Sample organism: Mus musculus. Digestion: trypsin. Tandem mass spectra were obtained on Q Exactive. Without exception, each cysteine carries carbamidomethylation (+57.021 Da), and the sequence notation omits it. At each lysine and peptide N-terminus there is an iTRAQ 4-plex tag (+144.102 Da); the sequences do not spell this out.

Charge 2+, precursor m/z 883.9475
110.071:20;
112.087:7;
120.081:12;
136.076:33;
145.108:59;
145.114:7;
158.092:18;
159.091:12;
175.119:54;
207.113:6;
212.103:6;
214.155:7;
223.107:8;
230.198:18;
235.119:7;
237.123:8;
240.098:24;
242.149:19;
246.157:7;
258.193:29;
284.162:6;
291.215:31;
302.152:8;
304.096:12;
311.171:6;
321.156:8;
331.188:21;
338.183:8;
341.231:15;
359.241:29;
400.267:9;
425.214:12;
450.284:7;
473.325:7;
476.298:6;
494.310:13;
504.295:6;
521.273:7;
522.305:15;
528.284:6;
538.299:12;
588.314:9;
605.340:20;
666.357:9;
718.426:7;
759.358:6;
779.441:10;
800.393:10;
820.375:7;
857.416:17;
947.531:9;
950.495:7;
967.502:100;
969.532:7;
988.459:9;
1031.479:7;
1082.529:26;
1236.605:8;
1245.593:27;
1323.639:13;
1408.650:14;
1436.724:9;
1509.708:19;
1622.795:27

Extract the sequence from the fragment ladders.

The precursor ion at m/z 883.9475 carries charge 2+, so its neutral mass is 1765.880 Da.

y ladder, starting at 19.018 for water plus a proton, read from the C-terminus:
y1 175.119: +156.101 = R
y2 338.183: +163.064 = Y
y3 425.214: +87.031 = S
y4 538.299: +113.085 = L/I
y5 666.357: +128.058 = Q
y6 779.441: +113.084 = L/I
y8 967.502: +188.061 = possibly G + M, or S + T (order not shown)
y9 1082.529: +115.027 = D
y10 1245.593: +163.064 = Y
y11 1408.650: +163.057 = Y
y12 1509.708: +101.058 = T
Spacing between the final y ion and MH+: 257.18 = L/I with the terminal +144.10

From the N-terminus, the b series, with one proton (1.007) as its origin:
b1 258.193: +257.186 = L/I with the terminal +144.10
b2 359.241: +101.048 = T
b3 522.305: +163.064 = Y
b5 800.393: +278.088 = possibly D + Y, or M + M(+15.99) (order not shown)
b6 857.416: +57.023 = G
b7 988.459: +131.043 = M

Peptide match LTYYDGMIQLSYR; calc. mass 1765.883 Da. Note that the steps do not separate L from I.

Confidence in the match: 0.99
Explained peaks: 967.502 y8+, 145.108 tag ion, 175.119 y1+, 136.076 immonium Y, 258.193 b1+, 359.241 b2+, 1245.593 y10+, 1082.529 y9+, 1509.708 y12+, 242.149 int(IQ), 230.198 a1+, 158.092 y1-NH3+, 857.416 b6+, 341.231 b2-H2O+, 522.305 b3+, 1408.650 y11+, 494.310 a3+, 425.214 y3+, 538.299 y4+, 304.096 int(DGM), 779.441 y6+, 800.393 b5+, 988.459 b7+, 666.357 y5+, 302.152 int(GMI), 321.156 y2-NH3+, 338.183 y2+, 521.273 y4-NH3+, 214.155 int(IQ-CO), 112.087 immonium R-NH3, 504.295 b3-H2O+